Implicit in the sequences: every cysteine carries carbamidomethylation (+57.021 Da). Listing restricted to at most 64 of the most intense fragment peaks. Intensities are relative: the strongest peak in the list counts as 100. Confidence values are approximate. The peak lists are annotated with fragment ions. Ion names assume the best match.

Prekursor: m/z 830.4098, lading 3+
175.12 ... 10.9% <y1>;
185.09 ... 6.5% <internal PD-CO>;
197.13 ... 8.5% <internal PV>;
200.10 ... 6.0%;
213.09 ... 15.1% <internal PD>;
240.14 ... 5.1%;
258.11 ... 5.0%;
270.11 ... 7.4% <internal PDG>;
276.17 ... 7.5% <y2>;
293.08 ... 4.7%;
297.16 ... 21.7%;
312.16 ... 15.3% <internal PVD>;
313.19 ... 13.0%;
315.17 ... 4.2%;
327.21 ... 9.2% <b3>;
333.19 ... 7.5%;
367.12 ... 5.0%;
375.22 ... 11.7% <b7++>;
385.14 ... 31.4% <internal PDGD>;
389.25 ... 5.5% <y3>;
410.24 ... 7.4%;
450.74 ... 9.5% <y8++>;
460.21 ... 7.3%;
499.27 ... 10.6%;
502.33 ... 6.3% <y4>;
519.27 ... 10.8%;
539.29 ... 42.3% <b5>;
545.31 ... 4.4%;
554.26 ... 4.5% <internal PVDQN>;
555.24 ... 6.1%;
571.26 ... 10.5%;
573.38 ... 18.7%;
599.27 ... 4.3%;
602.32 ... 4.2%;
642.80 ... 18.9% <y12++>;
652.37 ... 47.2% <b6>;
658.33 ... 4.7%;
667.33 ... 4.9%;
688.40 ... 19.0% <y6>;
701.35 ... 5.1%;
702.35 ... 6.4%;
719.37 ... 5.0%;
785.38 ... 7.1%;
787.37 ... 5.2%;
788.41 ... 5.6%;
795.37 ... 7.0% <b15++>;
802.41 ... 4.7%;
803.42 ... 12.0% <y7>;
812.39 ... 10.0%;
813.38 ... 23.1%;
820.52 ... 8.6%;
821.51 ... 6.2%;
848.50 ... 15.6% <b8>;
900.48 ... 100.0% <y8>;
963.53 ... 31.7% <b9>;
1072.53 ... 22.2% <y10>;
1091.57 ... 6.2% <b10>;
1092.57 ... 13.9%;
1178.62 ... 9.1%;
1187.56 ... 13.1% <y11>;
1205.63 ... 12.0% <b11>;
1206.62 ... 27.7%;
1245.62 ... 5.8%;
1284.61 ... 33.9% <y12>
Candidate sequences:
  GIRPDIPVDQNPDGDPDDALITR [99%]
Modifications: none | Error: -4.7 ppm | Explained intensity: 63% | Bond coverage: 17 of 22 | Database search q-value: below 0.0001 | Taxon: Cupriavidus metallidurans | Measured neutral mass: 2488.208 Da

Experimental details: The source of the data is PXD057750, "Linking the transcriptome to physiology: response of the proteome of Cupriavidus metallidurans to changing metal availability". The sample material stems from Cupriavidus metallidurans CH34. Ultrasonication, ultracentrifugation into soluble and membrane fractions, SP3 digestion with trypsin/Lys-C, C18 cleanup; 180 min nanoLC gradient, Orbitrap Exploris 480 with FAIMS, label-free. Sample conditions: medium: Tris-buffered mineral salt medium with sodium gluconate. Proteolysis: trypsin. Measured on Orbitrap Exploris 480 (HCD).